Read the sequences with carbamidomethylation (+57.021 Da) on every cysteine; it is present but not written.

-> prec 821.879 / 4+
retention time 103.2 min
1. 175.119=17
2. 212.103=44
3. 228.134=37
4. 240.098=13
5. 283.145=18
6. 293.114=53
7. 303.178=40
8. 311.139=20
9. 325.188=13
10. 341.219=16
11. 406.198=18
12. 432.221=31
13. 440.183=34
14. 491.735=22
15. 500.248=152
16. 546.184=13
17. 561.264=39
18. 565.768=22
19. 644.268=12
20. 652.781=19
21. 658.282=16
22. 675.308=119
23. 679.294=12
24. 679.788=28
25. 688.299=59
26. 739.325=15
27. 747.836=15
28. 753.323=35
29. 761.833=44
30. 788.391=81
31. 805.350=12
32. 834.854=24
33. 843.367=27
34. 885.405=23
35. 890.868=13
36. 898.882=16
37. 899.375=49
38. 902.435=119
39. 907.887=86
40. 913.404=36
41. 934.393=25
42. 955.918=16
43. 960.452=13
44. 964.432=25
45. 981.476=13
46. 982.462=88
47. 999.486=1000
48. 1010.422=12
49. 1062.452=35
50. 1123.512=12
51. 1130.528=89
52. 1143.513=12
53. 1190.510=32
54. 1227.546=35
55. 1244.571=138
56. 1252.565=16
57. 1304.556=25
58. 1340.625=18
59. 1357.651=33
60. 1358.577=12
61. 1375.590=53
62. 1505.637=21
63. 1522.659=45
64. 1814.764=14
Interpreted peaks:
- 175.12: y(1) +R
- 303.18: y(2) +Q
- 432.22: y(3) +E
- 561.26: y(4) +E
- 675.31: y(5) +N
- 788.39: y(6) +L
- 902.44: y(7) +N
- 999.49: y(8) +P
- 500.25: y(8)++
- 1130.53: y(9) +M
- 565.77: y(9)++
- 1244.57: y(10) +N
- 1357.65: y(11) +L
- 805.35: b(7)
- 934.39: b(8) +E
- 1062.45: b(9) +Q
- 1190.51: b(10) +Q
- 1304.56: b(11) +N
- 652.78: b(11)++
- 1375.59: b(12) +A
- 688.30: b(12)++
- 1522.66: b(13) +F
- 761.83: b(13)++
- 843.37: b(14)++ +Y
- 1814.76: b(15) +E
- 907.89: b(15)++
- 964.43: b(16)++ +I
- 1143.51: b(19)++ +LNM
- 658.28: y(5)-NH3
- 885.41: y(7)-NH3
- 981.48: y(8)-H2O
- 982.46: y(8)-NH3
- 491.74: y(8)-NH3++
- 1227.55: y(10)-NH3
- 1340.63: y(11)-NH3
- 546.18: b(5)-NH3
- 644.27: b(11)-NH3++
- 679.29: b(12)-H2O++
- 679.79: b(12)-NH3++
- 1505.64: b(13)-NH3
- 753.32: b(13)-NH3++
- 834.85: b(14)-NH3++
- 898.88: b(15)-H2O++
- 899.38: b(15)-NH3++
- 955.92: b(16)-NH3++
- 212.10: internal PN
- 228.13: internal LN
- 283.15: internal FY-CO
- 293.11: internal YE
- 311.14: internal FY
- 325.19: internal PNL
- 341.22: internal ILN
- 406.20: internal YEI
- 440.18: internal FYE
Putative IDs:
1. ADN(deam)NFNKEQQNAFYEILNMPNLNEEQR [0.55]
2. ADNN(deam)FNKEQQNAFYEILNMPNLNEEQR [0.30]
3. ADNNFN(deam)KEQQNAFYEILNMPNLNEEQR [0.10]
Protein: Immunoglobulin G-binding protein A (spa, P38507)
Organism: Staphylococcus aureus

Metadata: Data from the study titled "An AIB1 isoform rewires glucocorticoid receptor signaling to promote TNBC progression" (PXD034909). Sample source (organism): Homo sapiens. Sample details: strain: HEK-293T; material: cells; genotype: transient overexpression of murine AIB1 exon 5 skipped isoform (AIB1∆5); time: 24 h after transfection; treatment: pull-down with anti-AIB1 antibody; extract: AIB1 immunoprecipitate. Proteolysis: trypsin. These are HCD spectra acquired on Orbitrap Fusion Lumos.